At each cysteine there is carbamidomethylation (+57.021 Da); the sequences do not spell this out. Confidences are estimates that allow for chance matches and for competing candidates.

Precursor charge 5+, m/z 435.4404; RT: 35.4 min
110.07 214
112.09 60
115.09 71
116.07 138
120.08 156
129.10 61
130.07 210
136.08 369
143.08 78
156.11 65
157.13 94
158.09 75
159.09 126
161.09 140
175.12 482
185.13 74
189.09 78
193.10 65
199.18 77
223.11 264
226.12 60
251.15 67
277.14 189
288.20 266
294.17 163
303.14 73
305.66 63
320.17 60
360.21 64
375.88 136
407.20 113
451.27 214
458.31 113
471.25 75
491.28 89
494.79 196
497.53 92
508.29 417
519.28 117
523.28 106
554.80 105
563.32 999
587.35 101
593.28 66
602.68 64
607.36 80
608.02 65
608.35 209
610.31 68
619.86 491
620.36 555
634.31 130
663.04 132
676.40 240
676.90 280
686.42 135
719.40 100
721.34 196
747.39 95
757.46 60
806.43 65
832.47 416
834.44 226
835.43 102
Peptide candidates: {"TSYRWQLLHRPQVGYIR": "99%"}
Theoretical neutral mass: 2172.1705 Da
Precursor mass error: -2.2 ppm
Share of listed intensity explained: 64%
Protein match: Thrombospondin-3 (THBS3, P49746)
Taxon: Homo sapiens
Residues whose order the peaks leave open: T1-S2, R4-Q6, P11-Q12
Peak assignments:
563.32 → y9++
620.36 → y10++ 13C
619.86 → y10++
175.12 → y1+
508.29 → y4+
832.47 → y7+
136.08 → imm. Y
676.90 → y11++ 13C
288.20 → y2+
676.40 → y11++
451.27 → y3+
110.07 → imm. H
494.79 → y8++
294.17 → HR internal
161.09 → a2+
375.88 → y9+++
634.31 → YRWQ internal
159.09 → imm. W
407.20 → SYR internal
554.80 → y9-NH3++
607.36 → y5+
189.09 → b2+
158.09 → y1-NH3+
471.25 → RWQ internal
251.15 → LH internal
593.28 → SYRW internal
608.02 → y14+++
226.12 → PQ internal
320.17 → YR internal
112.09 → imm. R-NH3

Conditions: Origin (species): Homo sapiens. Protease: trypsin. The fragments were produced by HCD.